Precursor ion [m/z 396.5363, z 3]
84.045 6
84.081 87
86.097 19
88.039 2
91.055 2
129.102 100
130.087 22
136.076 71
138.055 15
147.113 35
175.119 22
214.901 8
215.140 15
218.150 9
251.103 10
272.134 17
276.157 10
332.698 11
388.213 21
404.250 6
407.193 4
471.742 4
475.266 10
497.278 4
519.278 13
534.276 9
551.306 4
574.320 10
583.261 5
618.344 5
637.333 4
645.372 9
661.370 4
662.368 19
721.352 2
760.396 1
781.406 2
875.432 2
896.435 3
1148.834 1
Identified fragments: 147.113 = y_1 +K, 276.157 = y_2 +E, 404.250 = y_3 +K, 519.278 = y_4 +D, 618.344 = y_5 +V, 781.406 = y_6 +Y, 896.435 = y_7 +D, 407.193 = b_3 +YKD, 129.102 = y_1-H2O, 130.087 = y_1-NH3, 84.045 = immonium E-H2O, 84.081 = immonium K-NH3, 88.039 = immonium D, 136.076 = immonium Y
Top hit: YKDYVDKEK
Estimated confidence: 99%
Modified residues: none; Molecular formula: C54H82N12O18; Calculated mass: 1186.5870 Da; Intensity explained: 61%; Bond coverage: 7 of 8; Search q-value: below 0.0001; From protein: G patch domain-containing protein 8 (Gpatch8, A2A6A1); Taxon: Mus musculus; Residues the ladder does not order: Y1-K2

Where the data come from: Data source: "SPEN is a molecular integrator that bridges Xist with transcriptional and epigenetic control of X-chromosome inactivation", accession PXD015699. Source organism: Mus musculus. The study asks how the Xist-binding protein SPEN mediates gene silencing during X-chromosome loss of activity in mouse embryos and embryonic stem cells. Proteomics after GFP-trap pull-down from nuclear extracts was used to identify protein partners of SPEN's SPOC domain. Sample conditions: material: nuclear extract; extract: GFP-trap immunoprecipitate. enzyme=trypsin. Precursors were fragmented using HCD; instrument: Q Exactive HF-X.